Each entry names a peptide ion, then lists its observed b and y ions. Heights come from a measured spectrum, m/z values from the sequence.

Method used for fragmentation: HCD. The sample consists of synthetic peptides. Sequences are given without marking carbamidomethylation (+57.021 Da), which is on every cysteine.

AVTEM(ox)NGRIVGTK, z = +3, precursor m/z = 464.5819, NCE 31
[611.316, 100] = y(11)(2+)
[171.113, 23] = b(2)
[496.271, 21] = y(9)(2+)
[147.113, 20] = y(1)
[560.793, 19] = y(10)(2+)
[305.182, 17] = y(3)
[844.500, 8] = y(8)
[404.250, 6] = y(4)
[248.160, 6] = y(2)
[623.316, 5] = b(12)(2+)
[991.535, 5] = y(9)
[660.851, 2] = y(12)(2+)
[422.754, 2] = y(8)(2+)
[730.457, 2] = y(7)
[272.160, 1] = b(3)

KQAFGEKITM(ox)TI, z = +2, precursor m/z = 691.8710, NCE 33
[1126.581, 100] = y(10)
[233.150, 84] = y(2)
[257.161, 63] = b(2)
[902.509, 62] = b(8)
[908.476, 62] = y(8)
[328.198, 59] = b(3)
[789.425, 58] = b(7)
[661.330, 58] = b(6)
[1055.544, 55] = y(9)
[1003.557, 44] = b(9)
[594.317, 40] = y(5)
[722.412, 38] = y(6)
[475.266, 35] = b(4)
[380.185, 29] = y(3)
[481.233, 29] = y(4)
[626.324, 28] = b(11)(2+)
[1254.640, 20] = y(11)
[575.800, 20] = b(10)(2+)
[132.102, 15] = y(1)
[1150.593, 14] = b(10)
[532.288, 14] = b(5)
[851.454, 12] = y(7)
[502.282, 11] = b(9)(2+)
[451.758, 6] = b(8)(2+)

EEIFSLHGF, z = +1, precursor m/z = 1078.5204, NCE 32
[360.167, 100] = y(3)
[259.092, 38] = b(2)
[372.177, 34] = b(3)
[560.283, 28] = y(5)
[856.420, 14] = b(7)
[913.441, 13] = b(8)
[606.277, 12] = b(5)
[473.251, 12] = y(4)
[166.086, 8] = y(1)

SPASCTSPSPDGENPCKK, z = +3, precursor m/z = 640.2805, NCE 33
[522.743, 100] = y(9)(2+)
[1044.478, 73] = y(9)
[185.092, 66] = b(2)
[614.785, 45] = y(11)(2+)
[532.291, 43] = y(4)
[947.425, 38] = y(8)
[1228.563, 33] = y(11)
[256.129, 32] = b(3)
[788.840, 31] = y(14)(2+)
[658.301, 29] = y(12)(2+)
[147.113, 23] = y(1)
[867.875, 23] = y(16)(2+)
[343.161, 22] = b(4)
[691.272, 16] = b(7)

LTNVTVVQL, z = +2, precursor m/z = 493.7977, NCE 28
[132.102, 100] = y(1)
[628.366, 42] = b(6)
[260.160, 32] = y(2)
[215.139, 20] = b(2)
[329.182, 16] = b(3)
[529.298, 14] = b(5)
[727.435, 13] = b(7)
[359.229, 10] = y(3)

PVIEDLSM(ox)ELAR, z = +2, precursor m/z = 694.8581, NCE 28
[197.128, 100] = b(2)
[1192.588, 87] = y(10)
[1079.504, 66] = y(9)
[950.461, 44] = y(8)
[722.350, 36] = y(6)
[310.213, 29] = b(3)
[835.434, 22] = y(7)
[439.255, 20] = b(4)
[554.282, 19] = b(5)
[1291.656, 10] = y(11)
[175.119, 9] = y(1)
[596.798, 9] = y(10)(2+)
[667.366, 9] = b(6)
[635.318, 8] = y(5)
[246.156, 8] = y(2)
[488.283, 6] = y(4)
[359.240, 5] = y(3)
[754.398, 3] = b(7)
[1143.560, 2] = b(10)
[1030.476, 1] = b(9)

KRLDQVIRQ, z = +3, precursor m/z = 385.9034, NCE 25
[416.262, 100] = y(3)
[515.330, 48] = y(4)
[257.161, 24] = b(4)(2+)
[303.178, 23] = y(2)
[643.389, 21] = y(5)
[514.304, 21] = y(8)(2+)
[513.314, 13] = b(4)
[641.373, 12] = b(5)
[370.724, 7] = b(6)(2+)
[505.317, 5] = b(8)(2+)
[321.190, 5] = b(5)(2+)
[147.076, 5] = y(1)
[258.169, 5] = y(4)(2+)
[208.634, 4] = y(3)(2+)
[322.198, 3] = y(5)(2+)
[740.441, 3] = b(6)
[398.287, 1] = b(3)
[427.266, 1] = b(7)(2+)
[285.203, 1] = b(2)

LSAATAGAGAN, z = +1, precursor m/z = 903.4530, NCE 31
[389.178, 100] = y(5)
[460.215, 92] = y(6)
[561.263, 46] = y(7)
[572.304, 44] = b(7)
[261.119, 37] = y(3)
[515.282, 37] = b(6)
[343.198, 34] = b(4)
[643.341, 34] = b(8)
[700.362, 32] = b(9)
[444.245, 31] = b(5)
[332.156, 28] = y(4)
[133.061, 26] = y(1)
[272.160, 26] = b(3)
[771.400, 21] = b(10)
[204.098, 18] = y(2)
[632.300, 11] = y(8)
[201.123, 7] = b(2)
[703.337, 6] = y(9)
[790.369, 1] = y(10)

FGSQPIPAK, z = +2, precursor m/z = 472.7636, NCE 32
[315.203, 100] = y(3)
[525.340, 42] = y(5)
[205.097, 25] = b(2)
[797.452, 21] = y(8)
[147.113, 12] = y(1)
[740.430, 9] = y(7)
[218.150, 7] = y(2)
[292.129, 6] = b(3)
[420.188, 5] = b(4)
[428.287, 3] = y(4)
[517.241, 2] = b(5)
[630.325, 2] = b(6)
[653.398, 1] = y(6)
[263.173, 1] = y(5)(2+)
[370.719, 1] = y(7)(2+)
[727.377, 1] = b(7)